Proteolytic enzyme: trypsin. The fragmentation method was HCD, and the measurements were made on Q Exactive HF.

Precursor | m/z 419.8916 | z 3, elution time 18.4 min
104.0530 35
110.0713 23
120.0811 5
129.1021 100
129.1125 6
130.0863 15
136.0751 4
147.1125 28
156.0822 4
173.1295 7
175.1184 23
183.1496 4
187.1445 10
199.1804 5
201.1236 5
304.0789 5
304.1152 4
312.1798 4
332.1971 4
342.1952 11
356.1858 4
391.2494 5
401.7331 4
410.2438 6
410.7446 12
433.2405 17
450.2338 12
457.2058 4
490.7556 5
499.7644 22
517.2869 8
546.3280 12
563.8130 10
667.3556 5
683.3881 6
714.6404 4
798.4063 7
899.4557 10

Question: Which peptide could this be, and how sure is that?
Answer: {"MKVTDHITNAK": "99%"}

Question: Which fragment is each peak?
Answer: 147.1125 is y1; 332.1971 is y3; 433.2405 is y4; 546.3280 is y5; 683.3881 is y6; 342.1952 is y6++; 798.4063 is y7; 899.4557 is y8; 450.2338 is y8++; 499.7644 is y9++; 563.8130 is y10++; 129.1021 is y1-H2O; 130.0863 is y1-NH3; 201.1236 is y2-NH3; 490.7556 is y9-H2O++; 104.0530 is imm M; 110.0713 is imm H